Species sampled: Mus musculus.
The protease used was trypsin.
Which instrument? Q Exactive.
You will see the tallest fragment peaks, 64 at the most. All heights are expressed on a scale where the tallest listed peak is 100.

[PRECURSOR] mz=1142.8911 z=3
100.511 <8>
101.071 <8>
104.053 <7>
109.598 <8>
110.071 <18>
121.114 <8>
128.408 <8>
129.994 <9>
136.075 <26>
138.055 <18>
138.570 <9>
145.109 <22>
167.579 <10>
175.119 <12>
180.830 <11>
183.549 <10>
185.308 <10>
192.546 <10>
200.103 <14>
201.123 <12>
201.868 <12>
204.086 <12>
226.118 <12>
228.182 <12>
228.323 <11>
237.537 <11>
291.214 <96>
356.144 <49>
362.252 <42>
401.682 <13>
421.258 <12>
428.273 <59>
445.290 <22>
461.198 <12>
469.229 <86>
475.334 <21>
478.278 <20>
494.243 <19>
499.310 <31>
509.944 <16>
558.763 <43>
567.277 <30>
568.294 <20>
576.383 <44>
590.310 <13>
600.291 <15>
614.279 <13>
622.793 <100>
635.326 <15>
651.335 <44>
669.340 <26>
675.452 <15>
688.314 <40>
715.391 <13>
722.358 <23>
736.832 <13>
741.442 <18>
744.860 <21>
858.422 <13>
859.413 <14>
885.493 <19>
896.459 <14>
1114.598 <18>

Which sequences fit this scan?
[iTRAQ4plex]-AYAANSHQEQMLAQYVESFTQGSIEAHK[iTRAQ4plex] (confidence 99%)

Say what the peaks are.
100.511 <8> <none>
101.071 <8> <immonium Q>
104.053 <7> <immonium M>
109.598 <8> <none>
110.071 <18> <immonium H>
121.114 <8> <none>
128.408 <8> <none>
129.994 <9> <none>
136.075 <26> <immonium Y>
138.055 <18> <none>
138.570 <9> <none>
145.109 <22> <whole tag>
167.579 <10> <none>
175.119 <12> <none>
180.830 <11> <none>
183.549 <10> <none>
185.308 <10> <none>
192.546 <10> <none>
200.103 <14> <int(AQ)>
201.123 <12> <int(SI)>
201.868 <12> <none>
204.086 <12> <none>
226.118 <12> <none>
228.182 <12> <none>
228.323 <11> <none>
237.537 <11> <none>
291.214 <96> <y1>
356.144 <49> <none>
362.252 <42> <none>
401.682 <13> <none>
421.258 <12> <none>
428.273 <59> <y2>
445.290 <22> <none>
461.198 <12> <none>
469.229 <86> <none>
475.334 <21> <none>
478.278 <20> <none>
494.243 <19> <b8^2>
499.310 <31> <y3>
509.944 <16> <none>
558.763 <43> <b9^2>
567.277 <30> <none>
568.294 <20> <none>
576.383 <44> <none>
590.310 <13> <none>
600.291 <15> <none>
614.279 <13> <b10-17^2>
622.793 <100> <b10^2>
635.326 <15> <b5>
651.335 <44> <none>
669.340 <26> <none>
675.452 <15> <none>
688.314 <40> <b11^2>
715.391 <13> <none>
722.358 <23> <b6>
736.832 <13> <none>
741.442 <18> <y5>
744.860 <21> <b12^2>
858.422 <13> <none>
859.413 <14> <b7>
885.493 <19> <y7>
896.459 <14> <none>
1114.598 <18> <y9>